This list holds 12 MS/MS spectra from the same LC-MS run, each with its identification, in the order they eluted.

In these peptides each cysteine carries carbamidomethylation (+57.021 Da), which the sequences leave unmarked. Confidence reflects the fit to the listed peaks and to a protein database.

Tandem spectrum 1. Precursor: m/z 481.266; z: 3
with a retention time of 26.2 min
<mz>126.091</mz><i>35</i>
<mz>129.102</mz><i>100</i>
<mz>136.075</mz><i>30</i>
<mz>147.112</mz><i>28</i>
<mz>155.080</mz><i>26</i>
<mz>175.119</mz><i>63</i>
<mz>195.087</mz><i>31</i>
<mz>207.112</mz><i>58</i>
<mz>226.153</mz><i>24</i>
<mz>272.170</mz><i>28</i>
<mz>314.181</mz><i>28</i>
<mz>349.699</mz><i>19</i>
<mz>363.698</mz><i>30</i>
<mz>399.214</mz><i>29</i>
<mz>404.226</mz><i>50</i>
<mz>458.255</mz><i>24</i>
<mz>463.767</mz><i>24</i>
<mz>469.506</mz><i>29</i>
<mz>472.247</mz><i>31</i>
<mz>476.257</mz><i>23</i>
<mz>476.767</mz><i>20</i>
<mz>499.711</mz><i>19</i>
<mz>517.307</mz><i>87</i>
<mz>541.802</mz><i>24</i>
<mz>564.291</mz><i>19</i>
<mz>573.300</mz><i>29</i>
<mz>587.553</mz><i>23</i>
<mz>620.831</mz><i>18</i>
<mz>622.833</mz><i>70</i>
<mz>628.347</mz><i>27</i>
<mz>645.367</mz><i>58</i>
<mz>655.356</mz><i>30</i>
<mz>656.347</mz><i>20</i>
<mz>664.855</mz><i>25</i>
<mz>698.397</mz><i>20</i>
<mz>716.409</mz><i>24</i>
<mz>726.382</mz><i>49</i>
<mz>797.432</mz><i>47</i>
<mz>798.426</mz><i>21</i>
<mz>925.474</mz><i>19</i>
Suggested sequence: LNRPSSAAQLQTR
How sure: 99%
From protein: Unconventional myosin-XIX (MYO19, Q96H55); Neutral mass: 1440.776 Da
Peaks accounted for: [(175.12, "y1"), (314.18, "y5-18^2"), (349.70, "y6-18^2"), (363.70, "b7^2"), (399.21, "b8^2"), (404.23, "y3"), (472.25, "y9-18^2"), (517.31, "y4"), (628.35, "y5-17"), (645.37, "y5"), (655.36, "b6"), (656.35, "y12-17^2"), (664.86, "y12^2"), (698.40, "y6-18"), (716.41, "y6"), (726.38, "b7"), (797.43, "b8"), (925.47, "b9")]

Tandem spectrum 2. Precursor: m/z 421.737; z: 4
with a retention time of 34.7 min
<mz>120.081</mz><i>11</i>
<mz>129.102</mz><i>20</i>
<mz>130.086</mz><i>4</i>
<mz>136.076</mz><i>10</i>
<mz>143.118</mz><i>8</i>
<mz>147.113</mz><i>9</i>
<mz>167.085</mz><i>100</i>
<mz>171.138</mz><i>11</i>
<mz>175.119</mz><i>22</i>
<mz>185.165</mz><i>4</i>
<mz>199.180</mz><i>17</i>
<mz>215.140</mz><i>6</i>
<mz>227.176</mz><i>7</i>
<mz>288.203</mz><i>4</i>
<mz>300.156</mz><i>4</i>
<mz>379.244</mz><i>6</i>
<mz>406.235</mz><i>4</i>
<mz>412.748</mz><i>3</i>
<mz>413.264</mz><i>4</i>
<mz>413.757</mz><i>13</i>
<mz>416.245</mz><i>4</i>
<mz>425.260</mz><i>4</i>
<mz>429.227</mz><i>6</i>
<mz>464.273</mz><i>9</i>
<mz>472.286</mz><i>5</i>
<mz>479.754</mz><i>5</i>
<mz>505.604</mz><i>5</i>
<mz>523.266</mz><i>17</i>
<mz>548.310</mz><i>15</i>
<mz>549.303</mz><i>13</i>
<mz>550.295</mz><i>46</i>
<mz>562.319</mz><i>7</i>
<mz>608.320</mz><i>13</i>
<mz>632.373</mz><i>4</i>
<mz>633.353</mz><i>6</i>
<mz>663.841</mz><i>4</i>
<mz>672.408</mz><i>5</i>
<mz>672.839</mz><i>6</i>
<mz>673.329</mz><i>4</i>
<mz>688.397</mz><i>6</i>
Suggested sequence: LLLEGISSTHAHHLR
How sure: 99%
From protein: Endophilin-B1 (SH3GLB1, Q9Y371); Neutral mass: 1682.919 Da
Peaks accounted for: [(175.12, "y1"), (199.18, "a2"), (227.18, "b2"), (288.20, "y2"), (300.16, "internal LEG"), (425.26, "y3"), (479.75, "y8^2"), (523.27, "y9^2"), (562.32, "y4"), (608.32, "y11^2"), (633.35, "y5"), (663.84, "y12-18^2"), (672.84, "y12^2")]

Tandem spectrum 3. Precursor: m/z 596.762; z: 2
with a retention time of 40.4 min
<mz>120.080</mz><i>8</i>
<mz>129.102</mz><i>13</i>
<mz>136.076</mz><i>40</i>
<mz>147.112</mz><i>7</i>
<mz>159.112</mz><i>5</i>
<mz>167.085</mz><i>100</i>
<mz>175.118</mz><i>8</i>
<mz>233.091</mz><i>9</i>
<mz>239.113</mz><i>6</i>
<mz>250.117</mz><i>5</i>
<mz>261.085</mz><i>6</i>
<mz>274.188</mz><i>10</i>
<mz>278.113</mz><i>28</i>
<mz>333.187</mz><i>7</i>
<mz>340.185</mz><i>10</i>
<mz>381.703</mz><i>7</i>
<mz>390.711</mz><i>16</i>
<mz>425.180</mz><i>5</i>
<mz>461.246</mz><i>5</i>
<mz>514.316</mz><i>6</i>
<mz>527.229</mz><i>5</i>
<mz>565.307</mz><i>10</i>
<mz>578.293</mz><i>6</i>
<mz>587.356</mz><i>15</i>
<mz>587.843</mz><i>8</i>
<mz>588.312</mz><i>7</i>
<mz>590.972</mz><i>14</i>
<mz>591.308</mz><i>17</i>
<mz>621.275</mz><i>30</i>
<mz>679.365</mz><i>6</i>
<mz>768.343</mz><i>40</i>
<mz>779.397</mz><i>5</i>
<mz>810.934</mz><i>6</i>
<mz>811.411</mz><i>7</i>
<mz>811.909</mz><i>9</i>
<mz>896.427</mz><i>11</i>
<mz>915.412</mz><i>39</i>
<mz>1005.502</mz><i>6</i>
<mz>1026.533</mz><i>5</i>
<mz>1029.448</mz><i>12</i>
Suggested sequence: YNFFCQGTR
How sure: 99%
From protein: Very long chain fatty acid elongase 5 (ELOVL5, Q9NYP7); Neutral mass: 1191.509 Da
Peaks accounted for: [(120.08, "imm(F)"), (136.08, "imm(Y)"), (175.12, "y1"), (250.12, "a2"), (261.09, "b2-17"), (278.11, "b2"), (333.19, "y3"), (425.18, "b3"), (461.25, "y4"), (621.28, "y5"), (768.34, "y6"), (915.41, "y7"), (1029.45, "y8")]

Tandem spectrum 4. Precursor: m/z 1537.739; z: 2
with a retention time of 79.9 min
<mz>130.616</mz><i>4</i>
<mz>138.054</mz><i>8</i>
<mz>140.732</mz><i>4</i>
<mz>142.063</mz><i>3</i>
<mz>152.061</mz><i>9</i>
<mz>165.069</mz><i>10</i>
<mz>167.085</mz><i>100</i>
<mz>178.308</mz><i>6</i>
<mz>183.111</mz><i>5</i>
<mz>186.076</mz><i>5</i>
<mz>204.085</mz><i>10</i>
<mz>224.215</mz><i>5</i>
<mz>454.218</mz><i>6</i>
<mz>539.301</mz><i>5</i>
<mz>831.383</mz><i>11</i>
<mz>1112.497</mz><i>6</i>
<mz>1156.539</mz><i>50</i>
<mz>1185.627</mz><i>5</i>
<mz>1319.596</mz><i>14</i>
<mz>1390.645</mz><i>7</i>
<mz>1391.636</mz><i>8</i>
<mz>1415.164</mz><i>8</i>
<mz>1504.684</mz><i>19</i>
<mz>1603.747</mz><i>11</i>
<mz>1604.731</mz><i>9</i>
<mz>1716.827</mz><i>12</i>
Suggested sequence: FVPSSLSWYGAYLVNAYPLDMSQYFR
How sure: 90%
From protein: Carnitine O-palmitoyltransferase 2, mitochondrial (CPT2, P23786); Neutral mass: 3073.463 Da
Peaks accounted for: [(831.38, "y6"), (1156.54, "y9"), (1319.60, "y10"), (1390.65, "y11"), (1391.64, "y11 iso1"), (1504.68, "y12"), (1603.75, "y13"), (1716.83, "y14")]

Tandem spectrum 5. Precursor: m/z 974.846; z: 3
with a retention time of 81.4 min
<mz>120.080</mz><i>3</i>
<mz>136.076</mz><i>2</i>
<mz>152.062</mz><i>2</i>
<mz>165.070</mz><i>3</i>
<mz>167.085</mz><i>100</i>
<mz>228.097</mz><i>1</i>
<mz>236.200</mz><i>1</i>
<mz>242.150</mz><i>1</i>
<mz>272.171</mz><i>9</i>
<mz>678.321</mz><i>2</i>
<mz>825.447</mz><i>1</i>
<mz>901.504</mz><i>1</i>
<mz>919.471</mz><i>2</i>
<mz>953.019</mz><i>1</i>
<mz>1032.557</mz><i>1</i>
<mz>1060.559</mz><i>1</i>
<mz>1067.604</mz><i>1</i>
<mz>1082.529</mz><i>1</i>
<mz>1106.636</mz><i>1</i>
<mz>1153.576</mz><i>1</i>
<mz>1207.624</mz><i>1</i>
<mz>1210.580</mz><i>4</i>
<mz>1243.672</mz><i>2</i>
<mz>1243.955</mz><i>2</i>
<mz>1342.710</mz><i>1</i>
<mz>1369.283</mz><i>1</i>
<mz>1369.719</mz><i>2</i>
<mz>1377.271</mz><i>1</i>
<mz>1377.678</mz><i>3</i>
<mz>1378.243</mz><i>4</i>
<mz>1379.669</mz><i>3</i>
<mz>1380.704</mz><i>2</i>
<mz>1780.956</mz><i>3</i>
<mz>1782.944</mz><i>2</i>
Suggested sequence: TGSVPSLAAGLLFGSLAGLGAYQLYQDPR
How sure: 90%
From protein: Transmembrane protein 14B (TMEM14B, Q9NUH8); Neutral mass: 2921.516 Da
Peaks accounted for: [(120.08, "imm(F)"), (136.08, "imm(Y)"), (228.10, "b3-18"), (272.17, "y2"), (678.32, "y5"), (919.47, "y7"), (1032.56, "y19-18^2"), (1067.60, "b12"), (1082.53, "y8"), (1153.58, "y9"), (1210.58, "y10"), (1380.70, "y12")]

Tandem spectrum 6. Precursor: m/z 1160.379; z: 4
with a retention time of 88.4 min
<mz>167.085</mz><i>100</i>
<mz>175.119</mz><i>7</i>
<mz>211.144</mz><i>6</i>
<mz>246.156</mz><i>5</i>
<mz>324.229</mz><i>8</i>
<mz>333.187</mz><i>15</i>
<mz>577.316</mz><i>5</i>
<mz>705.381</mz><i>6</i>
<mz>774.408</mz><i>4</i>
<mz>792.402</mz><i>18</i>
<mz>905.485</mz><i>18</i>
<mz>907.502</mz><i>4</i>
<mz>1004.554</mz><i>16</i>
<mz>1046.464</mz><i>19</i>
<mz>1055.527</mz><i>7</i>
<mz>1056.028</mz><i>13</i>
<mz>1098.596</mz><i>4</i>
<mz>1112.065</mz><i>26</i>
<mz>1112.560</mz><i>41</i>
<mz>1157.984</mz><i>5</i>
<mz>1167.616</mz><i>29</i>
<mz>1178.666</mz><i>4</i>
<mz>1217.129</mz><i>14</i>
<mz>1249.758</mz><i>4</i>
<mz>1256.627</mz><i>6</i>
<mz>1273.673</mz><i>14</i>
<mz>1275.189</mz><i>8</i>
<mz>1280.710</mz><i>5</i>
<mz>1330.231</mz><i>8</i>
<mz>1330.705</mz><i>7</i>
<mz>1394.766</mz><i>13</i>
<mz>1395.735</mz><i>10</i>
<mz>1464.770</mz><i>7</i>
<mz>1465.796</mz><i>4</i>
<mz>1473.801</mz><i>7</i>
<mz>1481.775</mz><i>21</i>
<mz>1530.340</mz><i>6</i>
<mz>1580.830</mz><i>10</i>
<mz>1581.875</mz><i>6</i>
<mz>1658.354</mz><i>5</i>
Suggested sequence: YRGQYNTYPIKLFYTSNIPIILQSALVSNLYVISQMLSAR
How sure: 99%
From protein: Protein transport protein Sec61 subunit alpha isoform 1 (SEC61A1, P61619); Neutral mass: 4637.487 Da
Peaks accounted for: [(175.12, "y1"), (211.14, "internal PI"), (246.16, "y2"), (324.23, "internal IPI"), (333.19, "y3"), (577.32, "y5"), (705.38, "y6"), (792.40, "y7"), (905.49, "y8"), (1004.55, "y9"), (1046.46, "b8"), (1055.53, "b17^2"), (1056.03, "b17^2 iso1"), (1112.07, "b18^2"), (1112.56, "b18^2 iso1"), (1167.62, "y10"), (1217.13, "b20^2"), (1256.63, "b10"), (1273.67, "b21^2"), (1280.71, "y11"), (1330.23, "b22^2"), (1394.77, "y12"), (1464.77, "y13-17"), (1481.78, "y13"), (1580.83, "y14")]

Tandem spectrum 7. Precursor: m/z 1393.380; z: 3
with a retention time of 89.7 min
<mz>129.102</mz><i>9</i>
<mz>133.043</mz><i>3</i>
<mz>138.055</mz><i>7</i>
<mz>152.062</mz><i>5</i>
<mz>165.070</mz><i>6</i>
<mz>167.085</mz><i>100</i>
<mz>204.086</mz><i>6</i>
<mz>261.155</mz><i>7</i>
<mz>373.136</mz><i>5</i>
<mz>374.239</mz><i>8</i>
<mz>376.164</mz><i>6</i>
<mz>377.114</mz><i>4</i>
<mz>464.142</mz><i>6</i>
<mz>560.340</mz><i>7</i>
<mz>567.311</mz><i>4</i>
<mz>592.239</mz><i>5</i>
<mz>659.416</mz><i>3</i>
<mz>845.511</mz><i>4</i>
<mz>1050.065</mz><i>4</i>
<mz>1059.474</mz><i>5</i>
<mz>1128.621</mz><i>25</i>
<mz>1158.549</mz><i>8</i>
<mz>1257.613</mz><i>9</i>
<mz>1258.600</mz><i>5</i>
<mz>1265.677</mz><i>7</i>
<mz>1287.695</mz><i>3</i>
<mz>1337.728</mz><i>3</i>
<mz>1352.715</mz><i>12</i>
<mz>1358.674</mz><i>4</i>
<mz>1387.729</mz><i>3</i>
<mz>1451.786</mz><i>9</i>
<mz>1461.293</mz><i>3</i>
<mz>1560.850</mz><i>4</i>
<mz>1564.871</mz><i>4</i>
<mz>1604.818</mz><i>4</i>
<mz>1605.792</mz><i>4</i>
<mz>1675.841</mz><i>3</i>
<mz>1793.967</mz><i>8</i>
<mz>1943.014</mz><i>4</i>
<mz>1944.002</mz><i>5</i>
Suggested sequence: SECSKPEQLVVTFVAGYIAGVFCAIVSHPADSVVSVLNK
How sure: 99%
From protein: Solute carrier family 25 member 3 (SLC25A3, Q00325); Neutral mass: 4177.118 Da
Peaks accounted for: [(129.10, "y1-18"), (133.04, "imm(C(cam))"), (261.16, "y2"), (374.24, "y3"), (376.16, "internal CSK"), (377.11, "b3"), (464.14, "b4"), (560.34, "y5"), (567.31, "internal PEQLV"), (592.24, "b5"), (659.42, "y6"), (845.51, "y8"), (1050.07, "y20^2"), (1059.47, "b9"), (1128.62, "y11"), (1158.55, "b10"), (1257.61, "b11"), (1265.68, "y12"), (1287.70, "y25^2"), (1352.72, "y13"), (1358.67, "b12"), (1387.73, "prec-17^3"), (1451.79, "y14"), (1461.29, "y28^2"), (1564.87, "y15"), (1604.82, "b14"), (1675.84, "b15"), (1793.97, "y34^2"), (1943.01, "y18"), (1944.00, "y18 iso1")]

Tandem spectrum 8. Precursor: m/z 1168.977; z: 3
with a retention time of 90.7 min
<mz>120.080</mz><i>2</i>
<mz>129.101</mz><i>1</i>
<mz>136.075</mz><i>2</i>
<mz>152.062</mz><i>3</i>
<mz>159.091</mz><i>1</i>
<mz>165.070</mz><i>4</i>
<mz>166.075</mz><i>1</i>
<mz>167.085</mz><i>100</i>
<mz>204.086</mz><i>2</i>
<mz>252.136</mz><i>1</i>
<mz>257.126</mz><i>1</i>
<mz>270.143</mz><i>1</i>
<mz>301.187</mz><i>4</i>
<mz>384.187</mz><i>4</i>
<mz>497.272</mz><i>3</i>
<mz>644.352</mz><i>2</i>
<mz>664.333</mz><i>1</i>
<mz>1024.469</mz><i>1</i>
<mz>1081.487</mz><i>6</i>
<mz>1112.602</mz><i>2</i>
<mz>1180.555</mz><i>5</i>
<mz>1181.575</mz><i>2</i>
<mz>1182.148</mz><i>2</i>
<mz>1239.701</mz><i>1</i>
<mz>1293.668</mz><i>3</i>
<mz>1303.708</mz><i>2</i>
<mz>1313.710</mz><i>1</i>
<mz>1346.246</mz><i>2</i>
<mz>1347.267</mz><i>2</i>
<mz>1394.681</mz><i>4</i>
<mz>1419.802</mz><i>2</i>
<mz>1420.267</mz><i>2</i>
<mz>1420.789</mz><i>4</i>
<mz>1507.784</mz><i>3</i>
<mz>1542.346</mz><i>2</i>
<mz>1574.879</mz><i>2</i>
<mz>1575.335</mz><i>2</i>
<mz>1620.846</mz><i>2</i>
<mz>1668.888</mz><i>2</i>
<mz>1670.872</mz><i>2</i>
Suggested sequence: VAPTANIFSQITSLVTLQLLTLVGHDDQLDGPK
How sure: 90%
From protein: Origin recognition complex subunit 5 (ORC5, O43913); Neutral mass: 3503.909 Da
Peaks accounted for: [(120.08, "imm(F)"), (129.10, "y1-18"), (301.19, "y3"), (1024.47, "y9"), (1081.49, "y10"), (1180.56, "y11"), (1182.15, "y22^2"), (1293.67, "y12"), (1346.25, "y25^2"), (1394.68, "y13"), (1507.78, "y14"), (1620.85, "y15"), (1670.87, "b32-18^2")]

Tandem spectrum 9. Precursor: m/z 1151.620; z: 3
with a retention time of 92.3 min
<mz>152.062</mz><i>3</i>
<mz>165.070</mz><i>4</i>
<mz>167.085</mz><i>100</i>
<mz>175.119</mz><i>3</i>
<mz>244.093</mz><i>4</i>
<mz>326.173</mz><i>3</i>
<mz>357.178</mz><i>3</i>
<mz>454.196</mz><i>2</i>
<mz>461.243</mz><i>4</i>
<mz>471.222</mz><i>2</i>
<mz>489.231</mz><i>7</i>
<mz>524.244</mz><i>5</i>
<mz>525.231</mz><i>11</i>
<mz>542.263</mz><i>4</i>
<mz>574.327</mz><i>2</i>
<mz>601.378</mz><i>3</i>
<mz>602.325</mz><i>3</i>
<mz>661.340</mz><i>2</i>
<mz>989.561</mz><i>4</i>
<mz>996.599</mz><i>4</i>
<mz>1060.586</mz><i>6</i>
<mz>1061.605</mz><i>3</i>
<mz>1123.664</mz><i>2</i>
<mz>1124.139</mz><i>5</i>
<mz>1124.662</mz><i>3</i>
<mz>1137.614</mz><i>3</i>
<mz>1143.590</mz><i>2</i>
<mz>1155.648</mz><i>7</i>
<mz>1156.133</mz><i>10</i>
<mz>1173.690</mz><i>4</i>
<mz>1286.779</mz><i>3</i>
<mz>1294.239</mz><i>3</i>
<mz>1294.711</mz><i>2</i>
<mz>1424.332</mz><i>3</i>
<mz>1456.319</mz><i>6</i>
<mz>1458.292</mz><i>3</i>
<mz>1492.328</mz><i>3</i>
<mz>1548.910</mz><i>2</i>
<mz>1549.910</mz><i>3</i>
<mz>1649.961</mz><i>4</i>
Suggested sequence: QDLNAPDLYIPTMAFITYVLLAGM[+15.9949]ALGIQKR
How sure: 90%
From protein: Protein YIF1A (YIF1A, O95070); Neutral mass: 3451.838 Da
Peaks accounted for: [(175.12, "y1"), (244.09, "b2"), (326.17, "internal PDL"), (357.18, "b3"), (454.20, "b4-17"), (471.22, "b4"), (524.24, "b5-18"), (525.23, "b5-17"), (542.26, "b5"), (601.38, "y5"), (602.33, "internal PDLYI"), (661.34, "internal PTMAFI"), (989.56, "y9"), (996.60, "y10-64"), (1060.59, "y10"), (1143.59, "b10"), (1155.65, "y21^2"), (1173.69, "y11"), (1286.78, "y12"), (1456.32, "y26^2"), (1548.91, "y14"), (1549.91, "y14 iso1"), (1649.96, "y15")]

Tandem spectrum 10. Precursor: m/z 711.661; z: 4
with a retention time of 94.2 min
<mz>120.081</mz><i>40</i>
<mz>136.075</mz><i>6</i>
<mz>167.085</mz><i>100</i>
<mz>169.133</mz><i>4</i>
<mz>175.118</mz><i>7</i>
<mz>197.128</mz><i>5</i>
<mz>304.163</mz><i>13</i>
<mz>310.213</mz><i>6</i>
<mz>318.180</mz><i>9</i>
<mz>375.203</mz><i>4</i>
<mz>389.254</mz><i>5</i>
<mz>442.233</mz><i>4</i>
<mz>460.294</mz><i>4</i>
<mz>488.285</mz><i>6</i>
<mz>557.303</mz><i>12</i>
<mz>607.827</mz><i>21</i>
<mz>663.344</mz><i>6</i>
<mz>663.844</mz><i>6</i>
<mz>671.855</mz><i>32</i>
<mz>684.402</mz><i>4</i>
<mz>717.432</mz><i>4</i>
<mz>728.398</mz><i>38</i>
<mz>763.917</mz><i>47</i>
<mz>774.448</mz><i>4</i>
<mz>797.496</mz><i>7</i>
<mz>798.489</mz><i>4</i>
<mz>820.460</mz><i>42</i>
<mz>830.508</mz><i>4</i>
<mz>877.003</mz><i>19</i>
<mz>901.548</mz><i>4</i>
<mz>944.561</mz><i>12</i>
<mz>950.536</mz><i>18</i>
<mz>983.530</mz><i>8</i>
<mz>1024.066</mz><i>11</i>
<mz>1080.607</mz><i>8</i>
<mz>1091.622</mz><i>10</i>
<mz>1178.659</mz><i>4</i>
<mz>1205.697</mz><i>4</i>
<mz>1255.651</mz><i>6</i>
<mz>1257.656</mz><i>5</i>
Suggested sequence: LGFVAPVLFFILALQTGLSGLRPEER
How sure: 99%
From protein: E3 ubiquitin-protein ligase RNF139 (RNF139, Q8WU17); Neutral mass: 2842.615 Da
Peaks accounted for: [(120.08, "imm(F)"), (169.13, "internal PV-28"), (175.12, "y1"), (197.13, "internal PV"), (304.16, "y2"), (310.21, "internal PVL"), (318.18, "b3"), (375.20, "internal GFVA"), (460.29, "a5"), (488.29, "b5"), (557.30, "y10^2"), (607.83, "y11^2"), (663.34, "y12-17^2"), (663.84, "y12-17^2 iso1"), (671.86, "y12^2"), (684.40, "b7"), (717.43, "internal PVLFFI"), (728.40, "y13^2"), (763.92, "y14^2"), (797.50, "b8"), (820.46, "y15^2"), (877.00, "y16^2"), (944.56, "b9"), (950.54, "y17^2"), (1024.07, "y18^2"), (1080.61, "y19^2"), (1091.62, "b10"), (1178.66, "y21^2")]

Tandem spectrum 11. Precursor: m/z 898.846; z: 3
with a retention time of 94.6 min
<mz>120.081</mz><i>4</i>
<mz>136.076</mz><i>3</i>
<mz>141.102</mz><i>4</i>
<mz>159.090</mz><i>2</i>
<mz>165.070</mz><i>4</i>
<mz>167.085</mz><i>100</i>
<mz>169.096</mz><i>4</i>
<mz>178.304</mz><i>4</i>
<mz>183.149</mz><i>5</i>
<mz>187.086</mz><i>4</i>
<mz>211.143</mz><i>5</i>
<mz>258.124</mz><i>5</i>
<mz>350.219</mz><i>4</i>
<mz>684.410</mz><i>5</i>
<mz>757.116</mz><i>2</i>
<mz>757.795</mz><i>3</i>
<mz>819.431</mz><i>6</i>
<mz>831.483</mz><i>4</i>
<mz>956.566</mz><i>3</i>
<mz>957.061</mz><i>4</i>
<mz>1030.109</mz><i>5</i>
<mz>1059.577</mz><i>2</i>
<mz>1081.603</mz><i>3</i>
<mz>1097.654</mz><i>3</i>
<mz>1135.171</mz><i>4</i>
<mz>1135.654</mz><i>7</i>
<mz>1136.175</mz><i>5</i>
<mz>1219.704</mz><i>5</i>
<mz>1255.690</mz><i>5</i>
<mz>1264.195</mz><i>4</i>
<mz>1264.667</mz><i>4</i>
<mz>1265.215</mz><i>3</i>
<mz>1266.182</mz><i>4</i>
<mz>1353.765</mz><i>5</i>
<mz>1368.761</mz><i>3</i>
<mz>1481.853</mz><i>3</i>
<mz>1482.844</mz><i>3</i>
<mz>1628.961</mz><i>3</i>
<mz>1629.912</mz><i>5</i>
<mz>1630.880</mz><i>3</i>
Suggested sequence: AWPAPLFGLLFLLSSHLFPLEAVR
How sure: 90%
From protein: Membrane-bound acylglycerophosphatidylinositol O-acyltransferase MBOAT7 (MBOAT7, Q96N66); Neutral mass: 2693.516 Da
Peaks accounted for: [(120.08, "imm(F)"), (159.09, "imm(W)"), (258.12, "b2"), (684.41, "y6"), (831.48, "y7"), (956.57, "y17^2"), (957.06, "y17^2 iso1"), (1030.11, "y18^2"), (1081.60, "y9"), (1135.17, "y20^2"), (1255.69, "y11"), (1368.76, "y12"), (1481.85, "y13"), (1482.84, "y13 iso1"), (1628.96, "y14")]

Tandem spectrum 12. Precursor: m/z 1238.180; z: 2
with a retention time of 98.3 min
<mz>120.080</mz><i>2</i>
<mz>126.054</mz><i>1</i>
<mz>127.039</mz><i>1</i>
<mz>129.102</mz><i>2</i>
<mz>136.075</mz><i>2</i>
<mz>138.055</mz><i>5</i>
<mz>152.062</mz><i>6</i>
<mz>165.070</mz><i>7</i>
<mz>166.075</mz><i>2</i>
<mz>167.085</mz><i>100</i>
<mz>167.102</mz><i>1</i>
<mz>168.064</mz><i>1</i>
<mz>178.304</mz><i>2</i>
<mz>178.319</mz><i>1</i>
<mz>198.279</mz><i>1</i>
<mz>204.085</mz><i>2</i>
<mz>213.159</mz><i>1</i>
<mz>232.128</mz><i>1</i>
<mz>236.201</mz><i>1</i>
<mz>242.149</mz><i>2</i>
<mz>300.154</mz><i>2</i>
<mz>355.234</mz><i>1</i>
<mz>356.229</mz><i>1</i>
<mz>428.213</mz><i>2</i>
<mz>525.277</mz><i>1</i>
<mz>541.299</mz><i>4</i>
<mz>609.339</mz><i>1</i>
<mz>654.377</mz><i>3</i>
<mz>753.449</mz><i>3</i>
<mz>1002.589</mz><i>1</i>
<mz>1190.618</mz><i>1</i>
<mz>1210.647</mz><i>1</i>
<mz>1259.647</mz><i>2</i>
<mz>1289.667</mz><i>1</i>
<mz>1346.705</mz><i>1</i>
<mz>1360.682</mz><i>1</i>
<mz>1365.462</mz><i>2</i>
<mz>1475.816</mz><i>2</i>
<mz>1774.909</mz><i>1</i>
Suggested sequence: ADIQLLVYTIDDLIDKLSTIVN
How sure: 90%
From protein: Palmitoyl-protein thioesterase ABHD10, mitochondrial (ABHD10, Q9NUJ1); Neutral mass: 2474.345 Da
Peaks accounted for: [(136.08, "imm(Y)"), (232.13, "y2"), (300.15, "b3"), (428.21, "b4"), (541.30, "b5"), (654.38, "b6"), (753.45, "b7"), (1002.59, "y9"), (1360.68, "b12")]

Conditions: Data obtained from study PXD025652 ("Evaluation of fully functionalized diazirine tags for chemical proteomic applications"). The specimen is from Homo sapiens. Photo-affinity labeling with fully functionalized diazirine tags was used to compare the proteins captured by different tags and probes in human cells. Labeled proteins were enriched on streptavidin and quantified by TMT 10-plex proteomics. The digesting enzyme was trypsin. Measured on Orbitrap Fusion Lumos (HCD).